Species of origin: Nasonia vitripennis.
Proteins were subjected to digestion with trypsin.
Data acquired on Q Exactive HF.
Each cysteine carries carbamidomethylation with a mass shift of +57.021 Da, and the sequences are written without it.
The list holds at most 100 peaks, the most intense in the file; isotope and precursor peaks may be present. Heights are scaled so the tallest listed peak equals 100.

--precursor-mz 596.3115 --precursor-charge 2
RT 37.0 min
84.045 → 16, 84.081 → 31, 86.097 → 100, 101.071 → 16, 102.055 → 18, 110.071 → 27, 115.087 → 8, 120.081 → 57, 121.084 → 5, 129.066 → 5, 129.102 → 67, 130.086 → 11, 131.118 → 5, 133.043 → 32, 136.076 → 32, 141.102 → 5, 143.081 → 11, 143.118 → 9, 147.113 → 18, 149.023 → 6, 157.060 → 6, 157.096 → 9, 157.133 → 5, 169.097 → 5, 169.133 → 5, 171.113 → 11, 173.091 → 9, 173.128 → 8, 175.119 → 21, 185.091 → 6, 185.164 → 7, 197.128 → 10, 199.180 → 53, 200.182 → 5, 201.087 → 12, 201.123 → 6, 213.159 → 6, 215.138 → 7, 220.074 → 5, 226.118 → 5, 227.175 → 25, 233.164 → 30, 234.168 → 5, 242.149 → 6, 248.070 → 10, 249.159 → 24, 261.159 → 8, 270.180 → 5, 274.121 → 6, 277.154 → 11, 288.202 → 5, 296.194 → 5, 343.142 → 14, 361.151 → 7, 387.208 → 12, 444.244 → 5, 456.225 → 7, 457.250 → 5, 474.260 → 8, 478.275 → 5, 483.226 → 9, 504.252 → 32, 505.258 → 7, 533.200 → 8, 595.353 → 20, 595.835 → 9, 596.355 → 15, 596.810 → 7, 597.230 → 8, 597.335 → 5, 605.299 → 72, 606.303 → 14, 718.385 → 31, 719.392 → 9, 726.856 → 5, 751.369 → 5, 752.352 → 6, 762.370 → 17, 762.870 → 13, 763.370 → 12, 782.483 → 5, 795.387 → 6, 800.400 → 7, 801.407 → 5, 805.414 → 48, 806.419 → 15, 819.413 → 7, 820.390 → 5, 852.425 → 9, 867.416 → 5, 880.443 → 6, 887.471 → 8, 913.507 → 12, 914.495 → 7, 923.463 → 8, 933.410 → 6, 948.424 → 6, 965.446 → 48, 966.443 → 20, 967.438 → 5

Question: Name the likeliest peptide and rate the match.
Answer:
* LLCSITGGQSR - almost certain

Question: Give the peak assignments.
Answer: [(175.119, "y1"), (504.252, "y5"), (605.299, "y6"), (718.385, "y7"), (805.414, "y8"), (965.446, "y9"), (483.226, "y9++"), (227.175, "b2"), (387.208, "b3"), (948.424, "y9-NH3"), (456.225, "b4-H2O"), (199.180, "a2"), (343.142, "internal LCS-H2O"), (361.151, "internal LCS"), (84.045, "immonium Q-NH3"), (86.097, "immonium L/I"), (101.071, "immonium Q"), (133.043, "immonium C(cam)"), (200.182, "a2 isotope"), (505.258, "y5 isotope"), (606.303, "y6 isotope"), (719.392, "y7 isotope"), (806.419, "y8 isotope"), (966.443, "y9 isotope")]

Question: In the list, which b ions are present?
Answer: b2 and b3.

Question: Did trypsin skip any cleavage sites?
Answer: Missed sites: 0.

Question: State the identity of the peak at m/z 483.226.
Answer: At m/z 483.226 the ion is y9++, which denotes the last 9 residues (CSITGGQSR), charge 2+.